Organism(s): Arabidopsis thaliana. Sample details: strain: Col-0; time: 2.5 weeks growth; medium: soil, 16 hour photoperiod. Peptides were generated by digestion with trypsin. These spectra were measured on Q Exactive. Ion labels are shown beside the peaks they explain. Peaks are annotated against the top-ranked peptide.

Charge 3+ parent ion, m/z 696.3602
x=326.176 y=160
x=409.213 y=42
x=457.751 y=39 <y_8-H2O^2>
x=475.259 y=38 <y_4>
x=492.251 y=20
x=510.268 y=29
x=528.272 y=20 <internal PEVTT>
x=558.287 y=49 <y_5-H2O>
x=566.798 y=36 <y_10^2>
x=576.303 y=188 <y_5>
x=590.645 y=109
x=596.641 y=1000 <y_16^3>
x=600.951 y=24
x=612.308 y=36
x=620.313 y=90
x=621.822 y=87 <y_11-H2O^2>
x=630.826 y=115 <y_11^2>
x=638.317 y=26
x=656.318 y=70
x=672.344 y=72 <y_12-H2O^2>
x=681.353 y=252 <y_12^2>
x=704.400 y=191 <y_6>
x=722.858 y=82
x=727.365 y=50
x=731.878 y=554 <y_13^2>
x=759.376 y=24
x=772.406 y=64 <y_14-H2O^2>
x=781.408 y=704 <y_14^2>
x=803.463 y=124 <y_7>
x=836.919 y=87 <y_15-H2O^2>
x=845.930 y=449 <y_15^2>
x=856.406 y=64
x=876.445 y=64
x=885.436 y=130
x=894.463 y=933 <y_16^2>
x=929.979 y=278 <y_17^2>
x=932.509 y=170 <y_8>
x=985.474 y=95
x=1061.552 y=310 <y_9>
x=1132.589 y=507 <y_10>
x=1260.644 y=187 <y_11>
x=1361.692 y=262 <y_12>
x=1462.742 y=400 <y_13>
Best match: EVAPEVTTQAEEVKTEQAK
Assignment confidence: 99%
Molecular formula: C88H147N23O35 | Calculated monoisotopic mass: 2086.0430 Da | Mass error: +7.6 ppm | Intensity explained: 86% | Precursor neutral mass: 2086.059 Da | Stretches of unproven order: E1-V2, E16-K19